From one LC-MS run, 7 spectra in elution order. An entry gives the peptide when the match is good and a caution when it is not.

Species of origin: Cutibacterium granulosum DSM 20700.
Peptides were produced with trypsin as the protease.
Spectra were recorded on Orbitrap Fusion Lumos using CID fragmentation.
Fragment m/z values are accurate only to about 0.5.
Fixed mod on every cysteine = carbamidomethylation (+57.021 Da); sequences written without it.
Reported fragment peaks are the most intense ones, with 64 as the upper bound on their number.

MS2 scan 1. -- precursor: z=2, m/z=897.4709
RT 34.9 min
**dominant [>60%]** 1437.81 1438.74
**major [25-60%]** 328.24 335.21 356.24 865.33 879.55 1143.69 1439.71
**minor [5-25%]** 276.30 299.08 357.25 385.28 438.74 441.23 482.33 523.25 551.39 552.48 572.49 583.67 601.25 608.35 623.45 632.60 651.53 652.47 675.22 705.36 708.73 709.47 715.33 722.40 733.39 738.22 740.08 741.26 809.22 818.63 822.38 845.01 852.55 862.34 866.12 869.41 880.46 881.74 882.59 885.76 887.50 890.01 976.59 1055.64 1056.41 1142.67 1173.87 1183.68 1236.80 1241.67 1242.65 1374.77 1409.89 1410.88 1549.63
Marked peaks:
mz,ion
881.74,y_8
1055.64,y_10
1142.67,y_11
1241.67,y_12
1437.81,y_14
356.24,b_4
552.48,b_6
651.53,b_7
328.24,a_4
623.45,a_7
357.25,b_4 isotope
1242.65,y_12 isotope
Best hit: GKGIPVVSSSGSCIGM(+15.99)IK at M+1
Chance of being right: 75%
Competing matches: n/a

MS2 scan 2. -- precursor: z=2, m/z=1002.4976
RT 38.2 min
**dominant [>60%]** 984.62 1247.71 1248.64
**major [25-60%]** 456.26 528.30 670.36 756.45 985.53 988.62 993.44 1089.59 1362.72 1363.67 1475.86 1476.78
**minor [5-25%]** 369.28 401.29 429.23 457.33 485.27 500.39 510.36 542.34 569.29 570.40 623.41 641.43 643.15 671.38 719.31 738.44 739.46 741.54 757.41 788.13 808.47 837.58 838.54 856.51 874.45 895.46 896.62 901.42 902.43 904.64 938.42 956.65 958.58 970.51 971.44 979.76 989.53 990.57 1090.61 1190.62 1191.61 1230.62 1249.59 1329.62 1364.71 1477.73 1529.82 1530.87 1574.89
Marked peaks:
mz,ion
369.28,y_3
456.26,y_4
569.29,y_5
670.36,y_6
741.54,y_7
901.42,y_8
988.62,y_9
1089.59,y_10
1190.62,y_11
1247.71,y_12
1362.72,y_13
1475.86,y_14
1574.89,y_15
788.13,y_15(2+)
837.58,y_16(2+)
429.23,b_4
528.30,b_5
641.43,b_6
756.45,b_7
970.51,y_9-H2O
1230.62,y_12-NH3
510.36,b_5-H2O
623.41,b_6-H2O
1529.82,b_15-H2O
401.29,a_4
500.39,a_5
738.44,b_7-H2O or y_14(2+)
993.44,p-H2O(2+)
457.33,y_4 isotope
671.38,y_6 isotope
757.41,b_7 isotope
971.44,y_9-H2O isotope
989.53,y_9 isotope
1090.61,y_10 isotope
1248.64,y_12 isotope
1363.67,y_13 isotope
1476.78,y_14 isotope
1530.87,b_15-H2O isotope
Best hit: LTDVVLDGTTSCATISHGR at M+1
Chance of being right: 99%
Competing matches: n/a
Modifications: only the fixed ones | Bond coverage: 14 of 18 | Taxon: Cutibacterium granulosum | Order taken from the database: L1-D3, H17-R19

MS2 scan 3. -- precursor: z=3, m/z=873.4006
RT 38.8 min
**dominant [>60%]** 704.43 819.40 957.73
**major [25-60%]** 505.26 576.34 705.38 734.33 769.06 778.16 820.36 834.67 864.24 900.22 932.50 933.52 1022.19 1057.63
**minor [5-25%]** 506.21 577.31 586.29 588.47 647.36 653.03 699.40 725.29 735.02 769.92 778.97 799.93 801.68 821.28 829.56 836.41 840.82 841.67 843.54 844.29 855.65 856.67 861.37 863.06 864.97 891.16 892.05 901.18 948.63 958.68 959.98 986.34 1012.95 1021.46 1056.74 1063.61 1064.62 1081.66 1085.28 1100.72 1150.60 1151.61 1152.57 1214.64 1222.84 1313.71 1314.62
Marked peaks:
mz,ion
505.26,y_4
576.34,y_5
647.36,y_6
704.43,y_7
819.40,y_8
932.50,y_9
1063.61,y_10
1150.60,y_11
1313.71,y_12
840.82,y_15(2+)
959.98,y_17(2+)
1085.28,y_19(2+)
586.29,b_5
699.40,b_6
836.41,b_7
588.47,b_10(2+)
653.03,b_11(2+)
778.16,b_13(2+)
843.54,b_14(2+)
900.22,b_15(2+)
957.73,b_16(2+)
986.34,b_17(2+)
1021.46,b_18(2+)
1100.72,b_20(2+)
725.29,b_12-H2O(2+)
769.06,b_13-H2O(2+)
834.67,b_14-H2O(2+)
948.63,b_16-H2O(2+)
734.33,b_12(2+) or b_20(3+)
506.21,y_4 isotope
577.31,y_5 isotope
705.38,y_7 isotope
820.36,y_8 isotope
933.52,y_9 isotope
1064.62,y_10 isotope
1151.61,y_11 isotope
1314.62,y_12 isotope
Best hit: SDFVHLHTHTEYSMLDGAASNER at M+1
Chance of being right: 99%
Competing matches: n/a
Modifications: none | Bond coverage: 16 of 22 | Order taken from the database: S1-V4, H9-T10, N21-R23

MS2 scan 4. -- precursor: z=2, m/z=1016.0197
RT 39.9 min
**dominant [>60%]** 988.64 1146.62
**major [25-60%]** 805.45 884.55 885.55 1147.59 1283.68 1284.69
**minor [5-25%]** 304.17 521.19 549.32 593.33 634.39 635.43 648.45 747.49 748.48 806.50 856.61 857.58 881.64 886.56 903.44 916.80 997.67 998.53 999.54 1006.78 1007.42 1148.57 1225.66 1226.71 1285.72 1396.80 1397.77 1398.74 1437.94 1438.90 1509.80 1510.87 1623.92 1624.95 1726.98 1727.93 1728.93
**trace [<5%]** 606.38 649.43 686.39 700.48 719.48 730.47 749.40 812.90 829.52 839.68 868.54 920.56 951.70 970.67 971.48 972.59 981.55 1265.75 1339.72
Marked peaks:
mz,ion
304.17,y_2
593.33,y_5
805.45,y_7
920.56,y_8
1146.62,y_10
1283.68,y_11
1396.80,y_12
1509.80,y_13
1623.92,y_14
916.80,y_16(2+)
521.19,b_5
634.39,b_6
747.49,b_7
884.55,b_8
981.55,b_9
1225.66,b_11
1437.94,b_13
1726.98,b_16
903.44,y_8-NH3
1265.75,y_11-H2O
730.47,b_7-NH3
606.38,a_6
719.48,a_7
856.61,a_8
1006.78,p-H2O(2+)
635.43,b_6 isotope
748.48,b_7 isotope
806.50,y_7 isotope
885.55,b_8 isotope
1147.59,y_10 isotope
1226.71,b_11 isotope
1284.69,y_11 isotope
1624.95,y_14 isotope
Best hit: VVAHNLLHPEDLVSSDER at M+1
Chance of being right: 75%
Competing matches: VVAHN(+0.98)LLHPEDLVSSDER - 25%
A deamidated peptide is hard to tell from a heavier isotope of the unmodified one.

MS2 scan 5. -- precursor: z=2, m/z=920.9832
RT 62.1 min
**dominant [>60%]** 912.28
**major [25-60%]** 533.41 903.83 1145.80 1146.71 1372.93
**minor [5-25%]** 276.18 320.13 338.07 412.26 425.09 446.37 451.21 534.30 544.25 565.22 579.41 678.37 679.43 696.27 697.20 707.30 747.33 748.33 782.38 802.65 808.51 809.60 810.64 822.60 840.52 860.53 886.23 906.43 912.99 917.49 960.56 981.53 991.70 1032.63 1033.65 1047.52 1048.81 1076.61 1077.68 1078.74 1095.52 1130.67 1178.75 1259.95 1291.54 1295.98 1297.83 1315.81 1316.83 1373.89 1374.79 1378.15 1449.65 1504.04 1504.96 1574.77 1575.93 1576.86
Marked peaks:
mz,ion
276.18,y_2
446.37,y_4
533.41,y_5
747.33,y_7
860.53,y_8
917.49,y_9
1032.63,y_10
1145.80,y_11
1315.81,y_13
1372.93,y_14
1504.04,y_15
1574.77,y_16
338.07,b_3
696.27,b_7
809.60,b_8
981.53,b_10
1297.83,y_13-H2O
320.13,b_3-H2O
451.21,b_4-H2O
565.22,b_6-H2O
678.37,b_7-H2O
906.43,b_9-H2O
1076.61,b_11-H2O
1077.68,b_11-NH3
1178.75,b_12-NH3
1291.54,b_13-NH3
912.28,p-H2O(2+)
534.30,y_5 isotope
748.33,y_7 isotope
1033.65,y_10 isotope
1078.74,b_11-NH3 isotope
1146.71,y_11 isotope
1316.83,y_13 isotope
1373.89,y_14 isotope
1575.93,y_16 isotope
Best hit: EHAMGGIIN(+0.98)GITLSGLTR
Chance of being right: 99%
Competing matches: n/a
Modifications: deamidation on N9 | Mass error: +0.3 ppm | Bond coverage: 12 of 17 | Order taken from the database: E1-H2, G6-I7, T12-L13, G15-L16, T17-R18

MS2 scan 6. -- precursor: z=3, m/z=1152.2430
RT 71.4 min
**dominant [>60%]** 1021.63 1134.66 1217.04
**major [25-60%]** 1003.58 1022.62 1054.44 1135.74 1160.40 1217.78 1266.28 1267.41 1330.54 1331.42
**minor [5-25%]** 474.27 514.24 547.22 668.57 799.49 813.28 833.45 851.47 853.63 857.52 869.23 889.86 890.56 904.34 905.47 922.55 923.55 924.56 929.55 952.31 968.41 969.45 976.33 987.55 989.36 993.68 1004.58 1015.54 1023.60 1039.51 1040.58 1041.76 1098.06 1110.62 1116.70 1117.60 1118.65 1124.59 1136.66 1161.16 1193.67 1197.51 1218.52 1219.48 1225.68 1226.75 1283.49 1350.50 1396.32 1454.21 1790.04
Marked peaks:
mz,ion
474.27,y_4
668.57,y_6
853.63,y_8
1039.51,y_10
1225.68,y_11
1160.40,y_21(2+)
1217.04,y_22(2+)
1396.32,y_26(2+)
851.47,b_8
922.55,b_9
1021.63,b_10
1134.66,b_11
1003.58,b_10-H2O
1116.70,b_11-H2O
833.45,b_8-H2O or y_15(2+)
923.55,b_9 isotope
1004.58,b_10-H2O isotope
1022.62,b_10 isotope
1040.58,y_10 isotope
1135.74,b_11 isotope
1226.75,y_11 isotope
Best hit: LIFSSDMGAVLPDN(+0.98)PTEQAQLWSVNAHGADLR at M+1
Chance of being right: 40%
Competing matches: LIFSSDMGAVLPDNPTEQAQLWSVNAHGADLR at M+2 - 35%; LIFSSDMGAVLPDNPTEQAQ(+0.98)LWSVNAHGADLR at M+1 - 5%
A deamidated peptide is hard to tell from a heavier isotope of the unmodified one.

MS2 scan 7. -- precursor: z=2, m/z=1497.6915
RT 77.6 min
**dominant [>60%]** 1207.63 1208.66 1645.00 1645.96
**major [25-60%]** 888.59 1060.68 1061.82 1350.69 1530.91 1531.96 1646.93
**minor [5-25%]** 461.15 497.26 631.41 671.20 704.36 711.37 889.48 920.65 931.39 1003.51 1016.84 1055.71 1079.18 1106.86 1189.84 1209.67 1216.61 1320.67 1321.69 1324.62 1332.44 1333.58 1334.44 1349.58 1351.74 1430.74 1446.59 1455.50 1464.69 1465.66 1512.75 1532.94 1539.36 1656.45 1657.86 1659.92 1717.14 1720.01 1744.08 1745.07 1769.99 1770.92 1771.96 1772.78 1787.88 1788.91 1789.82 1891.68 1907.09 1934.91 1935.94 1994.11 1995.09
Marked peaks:
mz,ion
631.41,y_6
888.59,y_9
1003.51,y_10
1060.68,y_11
1207.63,y_12
1320.67,y_13
1530.91,y_15
1645.00,y_16
1744.08,y_17
1907.09,y_18
1994.11,y_19
1350.69,b_12
1464.69,b_13
1787.88,b_16
1934.91,b_17
1512.75,y_15-H2O
711.37,b_6-NH3
1446.59,b_13-H2O
1657.86,b_15-NH3
1769.99,b_16-H2O
1770.92,b_16-NH3
889.48,y_9 isotope
1061.82,y_11 isotope
1208.66,y_12 isotope
1351.74,b_12 isotope
1465.66,b_13 isotope
1531.96,y_15 isotope
1645.96,y_16 isotope
1745.07,y_17 isotope
1771.96,b_16-NH3 isotope
1935.94,b_17 isotope
1995.09,y_19 isotope
Best hit: N(+0.98)GFMNYDSASYVNPLIFGDGAEGITNAR
Chance of being right: 60%
Competing matches: NGFMN(+0.98)YDSASYVNPLIFGDGAEGITNAR - 15%
Too few site-determining ions to place the modification firmly.